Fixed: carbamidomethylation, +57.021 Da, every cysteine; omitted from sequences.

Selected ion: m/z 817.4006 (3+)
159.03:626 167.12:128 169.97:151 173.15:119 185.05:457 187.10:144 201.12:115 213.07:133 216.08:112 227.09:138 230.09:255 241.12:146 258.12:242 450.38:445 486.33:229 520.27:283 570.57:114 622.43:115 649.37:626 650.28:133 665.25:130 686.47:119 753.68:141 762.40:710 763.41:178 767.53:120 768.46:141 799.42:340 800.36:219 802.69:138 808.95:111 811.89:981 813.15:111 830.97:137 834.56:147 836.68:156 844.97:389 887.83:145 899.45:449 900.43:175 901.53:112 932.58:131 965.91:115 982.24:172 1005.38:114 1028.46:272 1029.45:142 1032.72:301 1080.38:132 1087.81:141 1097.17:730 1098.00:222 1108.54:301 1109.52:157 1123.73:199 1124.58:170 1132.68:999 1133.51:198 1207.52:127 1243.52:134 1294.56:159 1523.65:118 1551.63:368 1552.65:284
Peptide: WAETVR(+10)PEEVSQEHIETAYR(+10)
Confidence in the match: confident, 99%
PTMs: a heavy SILAC label on R6 and a heavy SILAC label on R20 | Chemical formula: C94[13C]12H160N22[15N]8O36 | Calculated mass: 2449.1777 Da | Mass error: +0.9 ppm | Species: Homo sapiens
Marked peaks: y19++ at 1132.68, y18++ at 1097.17, y6 at 762.40, Imm-W at 159.03, y5 at 649.37, y1 at 185.05, y7 at 899.45, y7++ at 450.38, b14++ at 844.97, b13 at 1551.63, y17++ at 1032.72, b9 at 1108.54, b13 isotope at 1552.65, y4 at 520.27, y8 at 1028.46, a2 at 230.09, b2 at 258.12, y19-H2O++ at 1123.73, y6 isotope at 763.41, y7 isotope at 900.43, y16++ at 982.24, b11 at 1294.56, b9 isotope at 1109.52, y8 isotope at 1029.45, y10 at 1243.52, y5 isotope at 650.28, y15++ at 932.58, y1-H2O at 167.12, b10 at 1207.52, b13-H2O++ at 767.53, b16++ at 965.91, y10++ at 622.43

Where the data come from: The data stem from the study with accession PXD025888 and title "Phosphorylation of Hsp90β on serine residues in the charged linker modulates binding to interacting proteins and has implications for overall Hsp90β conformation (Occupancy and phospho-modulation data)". Taxon: Homo sapiens. Acquisition was done on Orbitrap Fusion. Fragments were measured at unit resolution, so match them within 0.5 m/z.